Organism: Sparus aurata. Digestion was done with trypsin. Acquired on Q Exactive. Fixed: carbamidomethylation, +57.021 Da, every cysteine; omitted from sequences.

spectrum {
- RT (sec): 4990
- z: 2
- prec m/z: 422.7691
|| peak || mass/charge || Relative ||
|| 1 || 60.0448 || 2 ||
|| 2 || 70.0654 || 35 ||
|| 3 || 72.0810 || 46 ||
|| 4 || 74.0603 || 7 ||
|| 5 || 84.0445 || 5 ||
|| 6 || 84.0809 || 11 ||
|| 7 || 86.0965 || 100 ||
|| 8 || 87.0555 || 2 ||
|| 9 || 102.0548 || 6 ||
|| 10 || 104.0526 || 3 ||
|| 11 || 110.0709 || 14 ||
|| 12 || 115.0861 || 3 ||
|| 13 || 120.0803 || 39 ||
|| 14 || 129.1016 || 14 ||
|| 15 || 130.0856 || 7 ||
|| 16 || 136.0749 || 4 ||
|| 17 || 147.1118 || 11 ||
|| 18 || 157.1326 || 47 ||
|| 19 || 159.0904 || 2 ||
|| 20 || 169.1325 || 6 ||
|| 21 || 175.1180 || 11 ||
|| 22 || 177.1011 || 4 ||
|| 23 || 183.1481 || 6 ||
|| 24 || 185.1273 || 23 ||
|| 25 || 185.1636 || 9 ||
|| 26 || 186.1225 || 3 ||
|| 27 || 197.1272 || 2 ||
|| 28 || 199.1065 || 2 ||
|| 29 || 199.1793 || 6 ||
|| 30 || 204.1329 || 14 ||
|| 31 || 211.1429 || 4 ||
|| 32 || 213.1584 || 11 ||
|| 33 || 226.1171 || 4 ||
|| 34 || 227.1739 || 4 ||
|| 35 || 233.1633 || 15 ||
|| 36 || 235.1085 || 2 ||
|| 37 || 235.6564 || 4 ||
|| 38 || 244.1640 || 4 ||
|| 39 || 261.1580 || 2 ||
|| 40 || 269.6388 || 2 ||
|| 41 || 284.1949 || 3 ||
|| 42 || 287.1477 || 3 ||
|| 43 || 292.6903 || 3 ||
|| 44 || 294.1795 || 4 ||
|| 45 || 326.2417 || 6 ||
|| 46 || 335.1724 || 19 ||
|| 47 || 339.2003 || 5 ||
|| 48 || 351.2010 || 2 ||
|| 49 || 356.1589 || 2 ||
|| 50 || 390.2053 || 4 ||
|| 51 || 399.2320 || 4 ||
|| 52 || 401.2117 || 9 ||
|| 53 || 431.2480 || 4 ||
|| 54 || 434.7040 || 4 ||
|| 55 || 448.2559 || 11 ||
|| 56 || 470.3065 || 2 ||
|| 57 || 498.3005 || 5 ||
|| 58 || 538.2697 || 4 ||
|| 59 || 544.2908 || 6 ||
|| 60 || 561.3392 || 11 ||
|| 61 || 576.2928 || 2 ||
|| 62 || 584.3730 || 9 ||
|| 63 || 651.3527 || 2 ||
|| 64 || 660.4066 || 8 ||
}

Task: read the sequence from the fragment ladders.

The precursor at m/z 422.7691, charge 2+, has a neutral mass of 843.524 Da.

Here is the y series, read from the C-terminus and starting from water plus a proton (19.018):
y1 147.1118: +128.0940 = K
y2 204.1329: +57.0211 = G
y3 335.1724: +131.0395 = M
y4 448.2559: +113.0835 = L/I
y5 561.3392: +113.0833 = L/I
y6 660.4066: +99.0674 = V
Remaining mass between the last y ion and MH+: 184.12 = a gap consistent with A + L/I

From a start of one proton (1.007), the b ions read from the N-terminal end:
b2 185.1273: +184.1200 = a gap consistent with A + L/I
b3 284.1949: +99.0676 = V

What the steps support is [184.1200]VLLMGK; they leave the rest open. L = Leu or Ile.

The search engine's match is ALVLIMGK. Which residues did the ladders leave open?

- AL: calculated 184.121, observed 184.1200
Total: 843.525 Da calculated, 843.524 Da from the precursor.

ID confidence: almost certain, 99%
Peak annotations: {"72.0810": "V immonium", "84.0809": "K-NH3 immonium", "86.0965": "L/I immonium", "104.0526": "M immonium", "129.1016": "y1-H2O", "130.0856": "y1-NH3", "147.1118": "y1", "157.1326": "a2", "185.1273": "b2", "185.1636": "int LV-CO", "186.1225": "y2-H2O", "199.1793": "int LI-CO", "204.1329": "y2", "213.1584": "int LV", "227.1739": "int LI", "284.1949": "b3", "326.2417": "int LVL", "335.1724": "y3", "448.2559": "y4", "561.3392": "y5", "660.4066": "y6"}